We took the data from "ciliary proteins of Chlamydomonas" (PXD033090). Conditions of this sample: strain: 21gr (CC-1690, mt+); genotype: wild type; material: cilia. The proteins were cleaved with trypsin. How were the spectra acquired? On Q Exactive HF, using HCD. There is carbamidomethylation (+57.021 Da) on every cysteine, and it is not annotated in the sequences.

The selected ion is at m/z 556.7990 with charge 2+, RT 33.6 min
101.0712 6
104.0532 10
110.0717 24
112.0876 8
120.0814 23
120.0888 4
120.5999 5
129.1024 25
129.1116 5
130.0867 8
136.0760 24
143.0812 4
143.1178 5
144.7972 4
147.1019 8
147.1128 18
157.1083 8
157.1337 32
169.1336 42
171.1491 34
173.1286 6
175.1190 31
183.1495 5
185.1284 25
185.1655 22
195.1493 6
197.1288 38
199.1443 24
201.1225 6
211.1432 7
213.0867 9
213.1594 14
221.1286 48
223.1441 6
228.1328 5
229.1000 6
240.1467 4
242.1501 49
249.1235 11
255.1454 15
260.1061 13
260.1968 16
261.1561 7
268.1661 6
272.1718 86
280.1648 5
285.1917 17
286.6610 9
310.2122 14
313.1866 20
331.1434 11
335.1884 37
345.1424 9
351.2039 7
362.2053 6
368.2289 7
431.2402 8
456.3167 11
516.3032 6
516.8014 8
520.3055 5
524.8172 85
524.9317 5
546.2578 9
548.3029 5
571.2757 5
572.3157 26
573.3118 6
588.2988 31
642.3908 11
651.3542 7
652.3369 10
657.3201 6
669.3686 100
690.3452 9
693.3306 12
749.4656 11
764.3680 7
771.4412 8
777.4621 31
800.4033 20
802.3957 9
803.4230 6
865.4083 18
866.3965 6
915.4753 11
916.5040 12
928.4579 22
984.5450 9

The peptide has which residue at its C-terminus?
Arginine [R].

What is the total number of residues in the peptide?
12 residues.

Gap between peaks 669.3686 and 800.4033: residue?
Peak-to-peak difference 131.0347; matches methionine (M), residue mass 131.0405.

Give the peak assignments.
imm. M: 104.0532
imm. R-NH3: 112.0876
y1-H2O: 157.1083
a2: 157.1337
y1: 175.1190
b2: 185.1284
b3: 242.1501
internal-GAM: 260.1061
a4: 285.1917
y6(2+): 286.6610
b4: 313.1866
y7(2+): 335.1884
y6: 572.3157
y7-H2O: 651.3542
y7-NH3: 652.3369
y7: 669.3686
y8: 800.4033

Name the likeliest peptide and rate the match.
- ALGAMPPGAATR 0.99